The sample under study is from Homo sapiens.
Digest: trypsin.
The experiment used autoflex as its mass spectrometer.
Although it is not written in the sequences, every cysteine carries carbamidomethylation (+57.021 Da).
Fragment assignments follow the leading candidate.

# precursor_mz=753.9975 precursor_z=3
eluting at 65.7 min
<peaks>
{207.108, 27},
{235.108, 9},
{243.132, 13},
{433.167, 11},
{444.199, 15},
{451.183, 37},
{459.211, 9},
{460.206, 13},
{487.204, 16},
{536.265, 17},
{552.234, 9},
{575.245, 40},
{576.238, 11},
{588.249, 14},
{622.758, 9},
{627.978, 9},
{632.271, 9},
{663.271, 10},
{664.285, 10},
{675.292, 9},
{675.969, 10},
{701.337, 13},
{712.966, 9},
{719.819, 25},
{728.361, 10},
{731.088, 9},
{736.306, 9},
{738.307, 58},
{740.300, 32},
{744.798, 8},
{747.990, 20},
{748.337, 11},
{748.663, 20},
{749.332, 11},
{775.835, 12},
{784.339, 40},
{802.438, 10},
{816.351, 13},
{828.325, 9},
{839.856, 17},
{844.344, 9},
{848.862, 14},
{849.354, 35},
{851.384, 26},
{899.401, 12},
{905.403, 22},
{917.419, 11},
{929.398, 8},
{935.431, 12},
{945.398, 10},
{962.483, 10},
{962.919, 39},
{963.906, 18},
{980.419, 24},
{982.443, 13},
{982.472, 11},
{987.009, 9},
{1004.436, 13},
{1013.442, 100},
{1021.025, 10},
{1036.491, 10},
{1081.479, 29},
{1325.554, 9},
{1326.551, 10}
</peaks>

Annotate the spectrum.
b_2 at 235.108 | int. LE at 243.132 | b_4-H2O at 433.167 | y_3 at 444.199 | b_4 at 451.183 | int. TDLE at 459.211 | int. DLEE at 487.204 | y_4 at 575.245 | y_10++ at 663.271 | b_6-H2O at 675.292 | y_11++ at 719.819 | y_5 at 738.307 | p-H2O+++ at 747.990 | y_12-NH3++ at 775.835 | y_12++ at 784.339 | y_13-H2O++ at 839.856 | y_13++ at 848.862 | y_6 at 851.384 | y_14++ at 905.403 | b_8-H2O at 917.419 | b_8 at 935.431 | y_15++ at 962.919 | y_7 at 980.419 | y_16-H2O++ at 1004.436 | y_16++ at 1013.442 | y_8 at 1081.479 | y_10 at 1325.554 | y_10 13C at 1326.551

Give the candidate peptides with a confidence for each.
SFTDLEELDETELYMCHK [very strong]

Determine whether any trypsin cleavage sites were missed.
No site was missed.